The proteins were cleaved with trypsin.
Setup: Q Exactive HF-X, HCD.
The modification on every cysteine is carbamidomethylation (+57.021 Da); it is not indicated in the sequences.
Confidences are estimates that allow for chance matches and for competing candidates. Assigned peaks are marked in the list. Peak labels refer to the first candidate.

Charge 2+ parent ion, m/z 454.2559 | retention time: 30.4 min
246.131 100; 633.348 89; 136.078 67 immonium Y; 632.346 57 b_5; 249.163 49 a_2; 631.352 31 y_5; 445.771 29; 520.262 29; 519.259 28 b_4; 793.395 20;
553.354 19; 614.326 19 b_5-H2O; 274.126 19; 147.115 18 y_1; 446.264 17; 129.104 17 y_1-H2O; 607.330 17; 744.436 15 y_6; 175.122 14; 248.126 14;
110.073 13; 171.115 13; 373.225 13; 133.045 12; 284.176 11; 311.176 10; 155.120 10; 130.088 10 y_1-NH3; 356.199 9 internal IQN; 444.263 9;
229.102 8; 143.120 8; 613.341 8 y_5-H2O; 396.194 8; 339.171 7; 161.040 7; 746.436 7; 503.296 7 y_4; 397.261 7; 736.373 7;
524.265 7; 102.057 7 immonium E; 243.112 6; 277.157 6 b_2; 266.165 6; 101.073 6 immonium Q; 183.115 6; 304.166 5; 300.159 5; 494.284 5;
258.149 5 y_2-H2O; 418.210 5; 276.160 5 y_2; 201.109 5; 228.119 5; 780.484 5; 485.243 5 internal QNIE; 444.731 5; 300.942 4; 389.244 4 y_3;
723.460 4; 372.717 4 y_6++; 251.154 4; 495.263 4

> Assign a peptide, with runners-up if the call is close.
YIQNIEK
Confidence in the match: high
Could also be: YLQNLEK, very low
Mass alone cannot separate the I and L versions.